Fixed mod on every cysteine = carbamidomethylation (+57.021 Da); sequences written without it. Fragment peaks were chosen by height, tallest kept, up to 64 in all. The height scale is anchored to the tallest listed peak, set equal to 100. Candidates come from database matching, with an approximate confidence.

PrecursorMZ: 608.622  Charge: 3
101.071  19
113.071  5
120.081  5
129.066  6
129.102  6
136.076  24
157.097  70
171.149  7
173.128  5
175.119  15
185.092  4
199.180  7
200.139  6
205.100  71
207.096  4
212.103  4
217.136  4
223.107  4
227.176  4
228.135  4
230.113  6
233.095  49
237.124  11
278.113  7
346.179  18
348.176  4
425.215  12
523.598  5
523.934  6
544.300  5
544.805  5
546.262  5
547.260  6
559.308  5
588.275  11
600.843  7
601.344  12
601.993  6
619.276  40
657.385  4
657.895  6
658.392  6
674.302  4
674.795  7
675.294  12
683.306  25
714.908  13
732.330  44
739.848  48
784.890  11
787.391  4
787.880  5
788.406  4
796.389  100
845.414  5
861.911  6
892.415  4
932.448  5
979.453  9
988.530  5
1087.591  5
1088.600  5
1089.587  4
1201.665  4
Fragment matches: imm Q = 101.07; imm Y = 136.08; y1 = 175.12; internal-LL-CO = 199.18; a2 = 205.10; internal-LL = 227.18; b2 = 233.10; b3 = 346.18; y3 = 425.22; y4 = 588.28; y11(2+) = 619.28; y12-H2O(2+) = 674.30; y12-NH3(2+) = 674.80; y12-NH3(2+)+i = 675.29; y12(2+) = 683.31; y6 = 732.33; y13(2+) = 739.85; y14-H2O(2+) = 787.39; y14-NH3(2+) = 787.88; y14(2+) = 796.39; y7 = 845.41; y15(2+) = 861.91; b8 = 892.42; y8 = 932.45; b9 = 979.45
Possible sequences:
#1 TMLLQPGESLGSYSYR plus a sodium ion in place of a proton (+21.982 Da), site not determined 90%

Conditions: This sample is of Macaca mulatta origin. Sample details: material: cerebrospinal fluid. Proteins were digested with trypsin. Acquisition: HCD on Q Exactive.